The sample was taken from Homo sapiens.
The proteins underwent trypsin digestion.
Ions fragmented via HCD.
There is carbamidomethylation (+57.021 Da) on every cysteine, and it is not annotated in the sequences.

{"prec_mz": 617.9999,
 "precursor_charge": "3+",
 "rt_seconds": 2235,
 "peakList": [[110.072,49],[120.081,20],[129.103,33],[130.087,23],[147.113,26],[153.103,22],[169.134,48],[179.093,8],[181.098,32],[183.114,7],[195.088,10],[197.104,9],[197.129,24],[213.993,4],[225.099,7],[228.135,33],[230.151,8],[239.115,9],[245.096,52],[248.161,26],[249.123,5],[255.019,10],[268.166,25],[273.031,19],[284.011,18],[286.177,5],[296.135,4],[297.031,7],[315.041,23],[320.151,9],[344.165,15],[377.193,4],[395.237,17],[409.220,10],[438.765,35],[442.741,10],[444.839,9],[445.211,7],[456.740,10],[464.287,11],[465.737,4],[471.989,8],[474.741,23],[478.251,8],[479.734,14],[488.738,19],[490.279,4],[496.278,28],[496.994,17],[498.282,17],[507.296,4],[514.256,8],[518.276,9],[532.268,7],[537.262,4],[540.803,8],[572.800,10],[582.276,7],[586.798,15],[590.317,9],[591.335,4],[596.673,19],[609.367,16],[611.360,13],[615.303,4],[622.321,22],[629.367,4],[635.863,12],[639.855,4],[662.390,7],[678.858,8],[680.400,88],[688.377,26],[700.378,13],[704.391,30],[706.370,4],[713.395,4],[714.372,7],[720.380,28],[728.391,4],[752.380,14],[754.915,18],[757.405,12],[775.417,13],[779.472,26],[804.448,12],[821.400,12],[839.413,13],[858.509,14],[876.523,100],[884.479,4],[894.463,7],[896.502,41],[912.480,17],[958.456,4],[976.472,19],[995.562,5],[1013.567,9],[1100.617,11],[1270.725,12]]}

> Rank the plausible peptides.
#1 PM(+15.99)VTHGLSHPVALTFTK: confident

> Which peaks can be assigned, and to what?
mz,ion
876.523,y8
680.400,y6
245.096,b2
110.072,H immonium
169.134,int(PV-CO)
438.765,y8++
129.103,y1-H2O
181.098,b2-CH4SO
704.391,y13++
720.380,b14-H2O++
496.278,y4
147.113,y1
688.377,b7-CH4SO
779.472,y7
248.161,y2
268.166,int(PVA)
197.129,int(PV)
130.087,y1-NH3
622.321,b12++
120.081,F immonium
488.738,b9++
976.472,b9
754.915,y14++
498.282,y9-H2O++
395.237,y3
609.367,y5
344.165,b3
586.798,b11++
752.380,b7
479.734,b9-H2O++
858.509,y8-H2O
775.417,b8-CH4SO
839.413,b8
1270.725,y12
821.400,b8-H2O
804.448,y15++
635.863,y12++
1100.617,y10
409.220,int(THGL)
195.088,int(HG)
320.151,b6++
518.276,b5-CH4SO
239.115,int(TH)
197.104,int(SH-CO)
1013.567,y9
678.858,b13++
230.151,y2-H2O
225.099,int(SH)
582.276,b5
662.390,y6-H2O
445.211,b4
286.177,int(ALT)
995.562,y9-H2O
249.123,int(TF)
537.262,b10++
507.296,y9++
629.367,int(PVALTF)
958.456,b9-H2O
296.135,int(THG)